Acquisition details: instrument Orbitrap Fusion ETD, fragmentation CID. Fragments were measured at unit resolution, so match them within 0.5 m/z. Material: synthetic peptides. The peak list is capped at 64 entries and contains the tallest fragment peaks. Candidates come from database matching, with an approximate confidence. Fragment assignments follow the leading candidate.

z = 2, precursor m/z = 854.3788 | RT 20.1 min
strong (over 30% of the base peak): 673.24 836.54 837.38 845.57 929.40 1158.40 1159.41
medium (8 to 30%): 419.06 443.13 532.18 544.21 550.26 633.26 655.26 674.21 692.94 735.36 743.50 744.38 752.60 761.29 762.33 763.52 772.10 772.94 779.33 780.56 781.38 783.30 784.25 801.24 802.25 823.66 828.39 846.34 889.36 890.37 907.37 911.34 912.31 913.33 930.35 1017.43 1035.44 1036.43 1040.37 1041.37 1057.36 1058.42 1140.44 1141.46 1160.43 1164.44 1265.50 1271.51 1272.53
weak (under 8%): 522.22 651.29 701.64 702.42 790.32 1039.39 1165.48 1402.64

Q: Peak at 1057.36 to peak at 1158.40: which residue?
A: Spacing 101.04 -> threonine (T), residue mass 101.05.

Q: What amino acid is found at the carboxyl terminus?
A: E (glutamate).

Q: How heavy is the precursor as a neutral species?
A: 1706.743 Da, calculated as (m/z − 1.00728) × 2.

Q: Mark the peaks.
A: y_4 = 443.13; y_5 = 544.21; y_6 = 673.24; y_7 = 801.24; y_8 = 929.40; y_9 = 1057.36; y_10 = 1158.40; y_11 = 1271.51; y_13++ = 744.38; b_5 = 550.26; b_6 = 651.29; b_7 = 779.33; b_8 = 907.37; b_9 = 1035.44; b_10 = 1164.44; b_11 = 1265.50; b_12 = 1402.64; b_12++ = 701.64; y_6-H2O = 655.26; y_7-H2O = 783.30; y_7-NH3 = 784.25; y_8-H2O = 911.34; y_8-NH3 = 912.31; y_9-H2O = 1039.39; y_9-NH3 = 1040.37; y_10-H2O = 1140.44; b_4-H2O = 419.06; b_5-H2O = 532.18; b_6-H2O = 633.26; b_7-H2O = 761.29; b_7-NH3 = 762.33; b_8-H2O = 889.36; b_9-H2O = 1017.43; a_5 = 522.22; precursor-H2O++ = 845.57; y_6 M+1 = 674.21; y_7 M+1 = 802.25; y_8-NH3 M+1 = 913.33; y_8 M+1 = 930.35; b_9 M+1 = 1036.43; y_9-NH3 M+1 = 1041.37; y_9 M+1 = 1058.42; y_10 M+1 = 1159.41; b_10 M+1 = 1165.48; y_11 M+1 = 1272.53

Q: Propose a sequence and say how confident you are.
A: YGSELTQQQETHTGE
Confidence: 0.99

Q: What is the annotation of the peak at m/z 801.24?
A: The identity of the m/z 801.24 peak is y_7: the last 7 residues (QETHTGE), charge 1+.